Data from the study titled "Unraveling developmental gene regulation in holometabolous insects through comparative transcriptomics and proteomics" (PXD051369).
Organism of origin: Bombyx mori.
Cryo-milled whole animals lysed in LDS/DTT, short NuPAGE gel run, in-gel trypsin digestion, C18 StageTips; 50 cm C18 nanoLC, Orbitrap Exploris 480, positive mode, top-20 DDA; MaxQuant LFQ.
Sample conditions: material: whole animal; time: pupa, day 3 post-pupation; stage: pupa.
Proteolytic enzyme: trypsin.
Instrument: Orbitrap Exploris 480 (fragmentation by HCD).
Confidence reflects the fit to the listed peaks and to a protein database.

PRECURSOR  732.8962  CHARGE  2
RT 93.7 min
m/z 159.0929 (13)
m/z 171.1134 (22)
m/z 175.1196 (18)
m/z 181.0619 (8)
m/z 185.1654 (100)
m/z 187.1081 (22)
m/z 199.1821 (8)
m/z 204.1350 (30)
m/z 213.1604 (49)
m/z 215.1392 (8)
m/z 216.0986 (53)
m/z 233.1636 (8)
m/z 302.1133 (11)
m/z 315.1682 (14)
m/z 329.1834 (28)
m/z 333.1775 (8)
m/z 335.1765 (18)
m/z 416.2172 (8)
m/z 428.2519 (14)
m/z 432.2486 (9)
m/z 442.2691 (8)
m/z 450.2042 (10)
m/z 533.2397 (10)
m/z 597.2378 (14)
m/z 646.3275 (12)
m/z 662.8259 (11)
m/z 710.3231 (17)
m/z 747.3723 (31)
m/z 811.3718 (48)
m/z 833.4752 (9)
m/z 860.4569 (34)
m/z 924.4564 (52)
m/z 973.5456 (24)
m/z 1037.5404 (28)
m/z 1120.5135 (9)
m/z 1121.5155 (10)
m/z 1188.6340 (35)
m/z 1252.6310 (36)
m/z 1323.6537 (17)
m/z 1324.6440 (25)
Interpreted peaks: y3 +GMK (335.18), y4 +D (450.20), y5 +M[Oxidation] (597.24), y6 +L (710.32), y7 +T (811.37), y8 +L (924.46), y9 +L (1037.54), y11 +SQ (1252.63), b2 +IV (213.16), b4 +SQ (428.25), y5-CH4SO (533.24), y6-CH4SO (646.33), y7-CH4SO (747.37), y8-CH4SO (860.46), y9-CH4SO (973.55), y11-CH4SO (1188.63), a2 (185.17), int. VS (187.11), int. LT (215.14), int. SQ (216.10), int. VSQ (315.17), int. SQL (329.18), int. SQLL (442.27)
Putative IDs:
* IVSQLLTLM[Oxidation]DGMK: 98%
Mods: oxidation on M9
Chemical formula: C63H113N15O20S2
Intensity explained: 75%
Backbone bonds with an ion: 8 of 12
From protein: vesicle-fusing ATPase (ter94, Q2V0H5)
Residues: 322-334
Taxon: Bombyx mori
Stretches of unproven order: I1-V2, S3-Q4, G11-K13